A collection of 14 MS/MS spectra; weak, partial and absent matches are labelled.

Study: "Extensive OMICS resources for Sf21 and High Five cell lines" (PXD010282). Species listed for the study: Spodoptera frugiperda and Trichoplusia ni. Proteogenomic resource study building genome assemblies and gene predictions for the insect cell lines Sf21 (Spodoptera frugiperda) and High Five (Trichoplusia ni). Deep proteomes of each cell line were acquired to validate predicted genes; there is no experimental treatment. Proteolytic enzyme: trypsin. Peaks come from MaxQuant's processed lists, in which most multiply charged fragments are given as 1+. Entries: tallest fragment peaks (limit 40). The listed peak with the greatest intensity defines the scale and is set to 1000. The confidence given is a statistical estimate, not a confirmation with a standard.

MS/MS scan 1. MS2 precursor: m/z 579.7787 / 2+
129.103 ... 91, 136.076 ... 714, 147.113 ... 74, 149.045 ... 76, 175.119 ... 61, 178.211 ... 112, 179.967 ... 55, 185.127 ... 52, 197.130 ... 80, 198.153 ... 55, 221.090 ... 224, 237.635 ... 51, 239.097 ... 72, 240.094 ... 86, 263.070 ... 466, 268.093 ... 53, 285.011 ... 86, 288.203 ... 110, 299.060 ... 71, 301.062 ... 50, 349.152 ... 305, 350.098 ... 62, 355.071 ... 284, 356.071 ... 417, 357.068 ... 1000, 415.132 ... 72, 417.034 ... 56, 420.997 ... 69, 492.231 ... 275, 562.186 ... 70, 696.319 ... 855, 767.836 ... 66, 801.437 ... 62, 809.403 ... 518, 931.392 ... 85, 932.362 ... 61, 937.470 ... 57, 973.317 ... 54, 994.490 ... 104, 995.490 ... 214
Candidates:
1. YGQLGFSEEK as its M+1 isotope [confident]
Cleavages seen: 6 of 9; From protein: PH, RCC1 and FYVE domains-containing protein 1 (LOC113492955, A0A7E5VE01)
Fragment ions:
696.319 y6
136.076 imm. Y
809.403 y7
349.152 b3
492.231 y4
221.090 b2
995.490 y9 13C
994.490 y9
129.103 y1-18
147.113 y1
937.470 y8

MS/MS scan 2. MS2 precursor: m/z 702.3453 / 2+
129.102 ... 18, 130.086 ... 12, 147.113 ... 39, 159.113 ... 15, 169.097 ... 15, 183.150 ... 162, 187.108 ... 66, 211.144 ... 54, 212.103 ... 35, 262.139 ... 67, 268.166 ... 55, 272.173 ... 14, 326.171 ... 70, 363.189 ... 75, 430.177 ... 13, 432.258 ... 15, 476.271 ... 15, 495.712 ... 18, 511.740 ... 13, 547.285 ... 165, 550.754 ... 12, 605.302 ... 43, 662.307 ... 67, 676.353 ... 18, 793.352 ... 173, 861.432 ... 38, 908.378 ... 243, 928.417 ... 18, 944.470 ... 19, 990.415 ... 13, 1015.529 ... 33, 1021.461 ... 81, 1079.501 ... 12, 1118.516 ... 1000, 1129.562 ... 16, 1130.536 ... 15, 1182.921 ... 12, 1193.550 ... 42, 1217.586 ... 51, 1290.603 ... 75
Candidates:
1. LPNAM[Oxidation]NAAEITDK [confident]
Cleavages seen: 9 of 12; From protein: ADP-ribosylation factor (LOC118269187, A0A2H1VH34); Termini: one end was not made by the enzyme
Fragment ions:
183.150 a2
363.189 y3
1290.603 y12
262.139 y2
211.144 b2
1193.550 y11
147.113 y1
861.432 y8
944.470 y9-64
129.102 y1-18
676.353 y6
928.417 b9
476.271 y4
430.177 int. PNAM[Oxidation]
1079.501 y10
130.086 y1-17

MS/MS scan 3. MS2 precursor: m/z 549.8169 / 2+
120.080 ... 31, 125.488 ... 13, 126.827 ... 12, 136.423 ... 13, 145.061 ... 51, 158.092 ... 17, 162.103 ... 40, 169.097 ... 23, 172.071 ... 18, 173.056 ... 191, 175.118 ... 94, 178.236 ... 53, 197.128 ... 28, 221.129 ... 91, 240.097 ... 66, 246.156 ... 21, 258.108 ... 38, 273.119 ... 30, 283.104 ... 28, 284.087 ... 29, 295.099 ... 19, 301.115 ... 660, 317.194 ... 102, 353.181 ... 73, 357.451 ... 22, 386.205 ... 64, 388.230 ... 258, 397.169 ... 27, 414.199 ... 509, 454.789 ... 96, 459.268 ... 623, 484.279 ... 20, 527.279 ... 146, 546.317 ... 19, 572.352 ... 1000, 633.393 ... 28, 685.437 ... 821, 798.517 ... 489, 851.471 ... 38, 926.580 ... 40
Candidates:
1. [Carbamyl]-EQLLLAAAAR [fairly confident]
Cleavages seen: 9 of 9; From protein: T-complex protein 1 subunit eta (LOC113507248, A0A7E5WZQ1)
Fragment ions:
572.352 y6
685.437 y7
301.115 b2
459.268 y5
414.199 b3
798.517 y8
388.230 y4
173.056 b1
527.279 b4
317.194 y3
175.118 y1
386.205 a3
145.061 a1
926.580 y9
273.119 a2
284.087 b2-17
283.104 b2-18
397.169 b3-17
246.156 y2
158.092 y1-17

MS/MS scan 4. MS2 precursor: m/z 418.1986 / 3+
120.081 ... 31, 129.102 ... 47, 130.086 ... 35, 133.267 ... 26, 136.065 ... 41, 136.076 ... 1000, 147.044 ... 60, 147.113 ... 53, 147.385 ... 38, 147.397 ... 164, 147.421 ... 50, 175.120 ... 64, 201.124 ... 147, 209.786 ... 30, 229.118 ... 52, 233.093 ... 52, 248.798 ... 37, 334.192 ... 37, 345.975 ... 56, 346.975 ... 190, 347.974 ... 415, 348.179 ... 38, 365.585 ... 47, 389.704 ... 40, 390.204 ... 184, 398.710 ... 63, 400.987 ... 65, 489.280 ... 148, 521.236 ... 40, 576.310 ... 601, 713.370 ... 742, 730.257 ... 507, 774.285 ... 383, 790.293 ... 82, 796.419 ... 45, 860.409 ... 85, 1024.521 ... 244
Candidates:
1. YDLM[Oxidation]HSVNTR as its M+1 isotope [confident]
Cleavages seen: 6 of 9; From protein: Hydroxysteroid dehydrogenase-like protein 2 (LOC113494723, A0A7E5VKX6)
Fragment ions:
136.076 imm. Y
713.370 y6
576.310 y5
1024.521 y9-64
390.204 y3
489.280 y4
201.124 int. DL-28
860.409 y7
175.120 y1
229.118 int. DL
348.179 y6-18^2

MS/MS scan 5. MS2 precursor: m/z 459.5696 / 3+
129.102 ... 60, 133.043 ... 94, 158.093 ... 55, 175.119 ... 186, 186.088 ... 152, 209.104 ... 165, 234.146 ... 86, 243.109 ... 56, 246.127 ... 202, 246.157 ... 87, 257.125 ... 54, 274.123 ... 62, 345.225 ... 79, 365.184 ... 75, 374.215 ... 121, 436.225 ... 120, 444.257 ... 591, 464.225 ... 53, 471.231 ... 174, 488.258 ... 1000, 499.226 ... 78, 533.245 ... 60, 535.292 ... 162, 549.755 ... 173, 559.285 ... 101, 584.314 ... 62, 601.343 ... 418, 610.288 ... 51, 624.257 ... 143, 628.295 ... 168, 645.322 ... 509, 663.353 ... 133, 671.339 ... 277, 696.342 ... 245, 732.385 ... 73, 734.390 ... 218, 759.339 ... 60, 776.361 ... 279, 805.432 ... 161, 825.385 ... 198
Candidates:
1. KIN[Deamidated]SSNMLNQAR [tentative]
2. KINSSN[Deamidated]MLNQAR [doubtful]
These differ only in where the modification sits.
From protein: V-type proton ATPase subunit E (LOC113499397, A0A7E5W4T6)
Fragment ions (best match):
488.258 y4
645.322 b6
601.343 y5
776.361 b7
175.119 y1
471.231 y4-17
628.295 b6-17
374.215 y3
436.225 b8-18^2
246.157 y2
732.385 y6
584.314 y5-17
759.339 b7-17
243.109 int. NQ
158.093 y1-17

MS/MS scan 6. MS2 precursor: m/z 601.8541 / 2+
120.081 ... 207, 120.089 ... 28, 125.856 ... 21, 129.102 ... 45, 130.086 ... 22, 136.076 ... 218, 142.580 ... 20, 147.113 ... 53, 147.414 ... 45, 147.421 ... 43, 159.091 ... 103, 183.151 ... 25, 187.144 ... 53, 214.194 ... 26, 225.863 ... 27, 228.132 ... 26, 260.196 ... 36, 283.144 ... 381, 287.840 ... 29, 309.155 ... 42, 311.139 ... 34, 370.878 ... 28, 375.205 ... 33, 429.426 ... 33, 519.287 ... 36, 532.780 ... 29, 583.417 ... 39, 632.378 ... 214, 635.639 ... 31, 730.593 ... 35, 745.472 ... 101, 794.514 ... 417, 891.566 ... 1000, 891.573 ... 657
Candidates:
1. FYPPNPLLLK as its M+1 isotope [confident]
Cleavages seen: 5 of 9
Fragment ions:
891.566 y8
794.514 y7
283.144 a2
136.076 imm. Y
632.378 int. PPNPLL
120.081 imm. F
147.113 y1
129.102 y1-18
309.155 int. PPN
583.417 y5
260.196 y2
311.139 b2
130.086 y1-17

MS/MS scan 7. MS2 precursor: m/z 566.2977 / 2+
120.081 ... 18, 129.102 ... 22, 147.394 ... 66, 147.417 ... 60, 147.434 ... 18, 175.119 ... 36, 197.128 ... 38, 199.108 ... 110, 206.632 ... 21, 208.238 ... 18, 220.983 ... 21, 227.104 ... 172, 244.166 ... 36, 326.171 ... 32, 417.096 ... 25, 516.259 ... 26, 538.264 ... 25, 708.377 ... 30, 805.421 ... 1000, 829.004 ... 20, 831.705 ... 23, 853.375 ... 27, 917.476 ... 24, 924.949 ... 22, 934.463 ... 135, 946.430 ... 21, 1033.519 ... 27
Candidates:
1. VPEPGELAYR as its M+1 isotope [confident]
Cleavages seen: 4 of 9; From protein: Protein split ends isoform X1 (LOC113492996, A0A7E5VE49)
Fragment ions:
805.421 y7
227.104 int. PE
934.463 y8
199.108 int. PE-28
197.128 b2
175.119 y1
326.171 b3
516.259 y9^2

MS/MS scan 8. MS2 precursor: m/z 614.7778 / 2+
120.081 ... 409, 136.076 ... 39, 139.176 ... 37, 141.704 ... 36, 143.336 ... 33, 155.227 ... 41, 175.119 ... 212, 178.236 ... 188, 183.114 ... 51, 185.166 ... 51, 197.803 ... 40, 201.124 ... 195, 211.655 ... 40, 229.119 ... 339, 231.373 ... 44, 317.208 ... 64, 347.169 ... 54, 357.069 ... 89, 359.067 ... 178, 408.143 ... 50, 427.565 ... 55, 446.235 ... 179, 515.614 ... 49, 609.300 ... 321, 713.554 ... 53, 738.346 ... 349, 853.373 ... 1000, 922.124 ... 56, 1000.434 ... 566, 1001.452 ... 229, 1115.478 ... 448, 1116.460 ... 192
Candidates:
1. IDFN[Deamidated]EYVGDR [confident]
Cleavages seen: 8 of 9; From protein: Reticulocalbin-3 (LOC113501104, A0A7E5WB83)
Fragment ions:
853.373 y7
1000.434 y8
1115.478 y9
120.081 imm. F
738.346 y6
229.119 b2
609.300 y5
175.119 y1
201.124 a2
446.235 y4
347.169 y3
408.143 int. N[Deamidated]EY
136.076 imm. Y

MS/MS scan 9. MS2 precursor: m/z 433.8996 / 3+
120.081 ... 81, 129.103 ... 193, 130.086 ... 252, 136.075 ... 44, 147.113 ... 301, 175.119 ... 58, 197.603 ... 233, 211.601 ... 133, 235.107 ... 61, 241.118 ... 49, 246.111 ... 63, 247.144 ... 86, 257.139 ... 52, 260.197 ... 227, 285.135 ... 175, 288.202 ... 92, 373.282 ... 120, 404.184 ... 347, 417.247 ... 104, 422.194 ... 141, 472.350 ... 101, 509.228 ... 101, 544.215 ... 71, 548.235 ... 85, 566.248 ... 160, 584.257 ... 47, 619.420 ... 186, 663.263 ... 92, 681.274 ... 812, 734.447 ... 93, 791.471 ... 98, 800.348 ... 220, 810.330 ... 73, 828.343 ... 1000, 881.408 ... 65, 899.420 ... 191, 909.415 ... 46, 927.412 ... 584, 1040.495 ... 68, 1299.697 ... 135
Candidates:
1. HFHSGN[Deamidated]FVLLK [confident]
Cleavages seen: 9 of 10
Fragment ions:
828.343 b7
681.274 b6
927.412 b8
404.184 b3-18
147.113 y1
130.086 y1-17
260.197 y2
800.348 a7
129.103 y1-18
899.420 a8
619.420 y5
285.135 b2
566.248 b5
422.194 b3
211.601 b3^2
373.282 y3
472.350 y4
509.228 b4
791.471 y7
734.447 y6
663.263 b6-18
247.144 int. FV
548.235 b5-18
120.081 imm. F
810.330 b7-18
1040.495 b9
246.111 b4-18^2
257.139 a2

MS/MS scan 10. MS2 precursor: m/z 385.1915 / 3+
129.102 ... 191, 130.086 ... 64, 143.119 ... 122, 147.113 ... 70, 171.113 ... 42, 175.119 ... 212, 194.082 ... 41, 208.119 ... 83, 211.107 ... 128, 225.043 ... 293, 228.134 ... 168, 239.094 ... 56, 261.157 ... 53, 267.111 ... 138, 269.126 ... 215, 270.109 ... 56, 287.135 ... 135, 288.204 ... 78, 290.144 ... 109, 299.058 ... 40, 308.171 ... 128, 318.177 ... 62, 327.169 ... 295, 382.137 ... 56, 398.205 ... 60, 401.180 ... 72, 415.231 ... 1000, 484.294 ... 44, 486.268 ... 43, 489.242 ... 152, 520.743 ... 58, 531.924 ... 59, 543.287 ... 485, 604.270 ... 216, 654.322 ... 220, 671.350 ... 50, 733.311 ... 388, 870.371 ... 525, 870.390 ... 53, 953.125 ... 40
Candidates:
1. LGIHEDAQN[Deamidated]R [confident]
Cleavages seen: 8 of 9; From protein: Heat shock protein 83 (LOC113496266, A0A7E5VSK5)
Fragment ions:
870.371 y7
733.311 y6
604.270 y5
175.119 y1
489.242 y4
308.171 int. GIH
143.119 a2
290.144 y2
401.180 y3-17
520.743 y9^2
382.137 int. HED
171.113 b2

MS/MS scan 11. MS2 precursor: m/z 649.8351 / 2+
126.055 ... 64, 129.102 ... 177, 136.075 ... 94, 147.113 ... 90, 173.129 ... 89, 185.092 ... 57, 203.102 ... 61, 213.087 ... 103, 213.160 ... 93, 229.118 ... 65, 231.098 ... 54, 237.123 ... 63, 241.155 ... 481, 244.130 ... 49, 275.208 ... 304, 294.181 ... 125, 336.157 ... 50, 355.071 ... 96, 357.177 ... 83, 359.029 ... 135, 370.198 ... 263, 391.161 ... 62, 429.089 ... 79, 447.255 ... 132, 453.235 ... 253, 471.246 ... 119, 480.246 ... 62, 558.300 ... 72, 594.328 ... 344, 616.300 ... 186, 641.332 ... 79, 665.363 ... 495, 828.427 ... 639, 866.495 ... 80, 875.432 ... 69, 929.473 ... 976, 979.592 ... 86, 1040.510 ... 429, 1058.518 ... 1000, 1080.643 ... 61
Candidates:
1. [Formyl]-LVETYAFGDKK [fairly confident]
Cleavages seen: 8 of 10
Fragment ions:
1058.518 y9
929.473 y8
828.427 y7
665.363 y6
241.155 b2
1040.510 y9-18
594.328 y5
275.208 y2
370.198 b3
453.235 b4-18
616.300 b5-18
129.102 y1-18
447.255 y4
471.246 b4
213.087 int. ET-18
136.075 imm. Y
213.160 a2
147.113 y1
229.118 int. VE
391.161 int. AFGD
203.102 int. ET-28
231.098 int. ET
336.157 int. TYA
244.130 int. DK

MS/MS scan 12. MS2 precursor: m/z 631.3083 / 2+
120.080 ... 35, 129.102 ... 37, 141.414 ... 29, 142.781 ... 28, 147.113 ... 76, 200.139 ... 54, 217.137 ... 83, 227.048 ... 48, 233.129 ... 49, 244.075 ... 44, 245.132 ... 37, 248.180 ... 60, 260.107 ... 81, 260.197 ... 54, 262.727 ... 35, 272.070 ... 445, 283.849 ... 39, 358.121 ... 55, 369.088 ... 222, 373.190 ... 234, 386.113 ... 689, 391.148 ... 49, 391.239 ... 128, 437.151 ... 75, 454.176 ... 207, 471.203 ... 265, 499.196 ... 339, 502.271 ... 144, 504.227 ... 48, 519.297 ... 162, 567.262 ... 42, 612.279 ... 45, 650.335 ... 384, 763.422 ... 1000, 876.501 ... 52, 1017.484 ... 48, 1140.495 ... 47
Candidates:
1. C[Carbamidomethyl]Q[Ammonia-loss]NILMQMLK [tentative]
2. C[Carbamidomethyl]QN[Ammonia-loss]ILMQMLK [doubtful]
These differ only in where the modification sits.
Fragment ions (best match):
763.422 y6
386.113 b3
272.070 b2
650.335 y5
499.196 b4
471.203 a4
373.190 int. LMQ
369.088 b3-17
519.297 y4
502.271 y4-17
391.239 y3
217.137 int. LM-28
260.107 int. MQ
147.113 y1
358.121 a3
260.197 y2
876.501 y7
391.148 int. MQM
612.279 b5
244.075 a2
245.132 int. LM
129.102 y1-18

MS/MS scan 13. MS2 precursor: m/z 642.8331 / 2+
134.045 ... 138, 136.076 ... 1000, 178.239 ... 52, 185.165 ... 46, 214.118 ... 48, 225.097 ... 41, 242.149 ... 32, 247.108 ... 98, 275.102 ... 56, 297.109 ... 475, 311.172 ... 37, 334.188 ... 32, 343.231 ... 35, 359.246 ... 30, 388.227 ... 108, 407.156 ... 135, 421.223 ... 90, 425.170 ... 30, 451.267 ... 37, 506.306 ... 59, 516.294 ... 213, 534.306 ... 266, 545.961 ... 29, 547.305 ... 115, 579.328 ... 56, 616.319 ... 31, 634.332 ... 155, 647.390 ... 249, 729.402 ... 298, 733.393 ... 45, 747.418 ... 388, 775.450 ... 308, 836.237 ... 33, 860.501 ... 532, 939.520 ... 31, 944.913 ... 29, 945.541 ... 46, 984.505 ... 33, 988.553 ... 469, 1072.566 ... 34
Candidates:
1. [Carbamyl]-GIPVHSLIQYD [fairly confident]
Cleavages seen: 8 of 10; From protein: Adenine phosphoribosyltransferase (LOC113495849, A0A7E5VQS3)
Fragment ions:
136.076 imm. Y
860.501 b8
297.109 y2
988.553 b9
747.418 b7
729.402 b7-18
534.306 int. PVHSL
647.390 int. PVHSLI
634.332 b6
134.045 y1
407.156 y3-18
547.305 b5
421.223 int. PVHS
214.118 b2
225.097 int. HS
451.267 int. HSLI
311.172 b3
334.188 int. PVH
242.149 int. IQ
616.319 b6-18
425.170 y3

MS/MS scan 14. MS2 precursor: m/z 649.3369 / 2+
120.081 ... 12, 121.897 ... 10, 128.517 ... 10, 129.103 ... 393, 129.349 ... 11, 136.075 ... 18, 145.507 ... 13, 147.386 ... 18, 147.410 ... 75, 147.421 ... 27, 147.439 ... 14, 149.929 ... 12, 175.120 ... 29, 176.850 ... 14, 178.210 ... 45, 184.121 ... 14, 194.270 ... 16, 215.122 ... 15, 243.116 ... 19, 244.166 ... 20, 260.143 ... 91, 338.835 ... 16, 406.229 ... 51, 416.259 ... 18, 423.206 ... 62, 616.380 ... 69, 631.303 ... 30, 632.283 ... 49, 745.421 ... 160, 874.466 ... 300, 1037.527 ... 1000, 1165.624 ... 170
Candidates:
1. MKYEETVLQR as its M+1 isotope [confident]
Cleavages seen: 7 of 9; From protein: Exocyst complex component 1 (LOC113505914, A0A7E5WUR5)
Fragment ions:
1037.527 y8
874.466 y7
1165.624 y9
745.421 y6
260.143 b2
616.380 y5
423.206 b3
175.120 y1
243.116 b2-17
136.075 imm. Y
416.259 y3